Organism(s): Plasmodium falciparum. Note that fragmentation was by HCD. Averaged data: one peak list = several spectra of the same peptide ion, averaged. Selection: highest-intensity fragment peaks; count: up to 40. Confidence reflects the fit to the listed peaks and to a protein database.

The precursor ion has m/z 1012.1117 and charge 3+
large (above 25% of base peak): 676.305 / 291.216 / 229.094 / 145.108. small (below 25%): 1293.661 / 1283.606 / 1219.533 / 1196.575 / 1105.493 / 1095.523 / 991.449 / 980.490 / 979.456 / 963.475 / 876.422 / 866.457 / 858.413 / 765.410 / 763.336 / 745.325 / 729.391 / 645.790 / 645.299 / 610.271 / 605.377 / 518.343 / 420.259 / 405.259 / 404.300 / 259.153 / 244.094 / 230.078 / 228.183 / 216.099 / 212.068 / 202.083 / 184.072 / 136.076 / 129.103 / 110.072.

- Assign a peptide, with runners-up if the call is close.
  [iTRAQ4plex]-STNNDSIDNNASNMESTDNTC[Carbamidomethyl]SNIK[iTRAQ4plex]
Estimated confidence: 99%

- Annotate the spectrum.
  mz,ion
145.108,intact tag
184.072,internal SN-H2O
202.083,internal SN
216.099,internal TN
229.094,internal NN
230.078,internal ND
291.216,y1
404.300,y2
518.343,y3
605.377,y4
676.305,b5
745.325,b6-H2O
763.336,b6
765.410,y5
858.413,b7-H2O
866.457,y6
876.422,b7
963.475,y7-NH3
980.490,y7
991.449,b8
1095.523,y8
1105.493,b9
1196.575,y9
1219.533,b10
1283.606,y10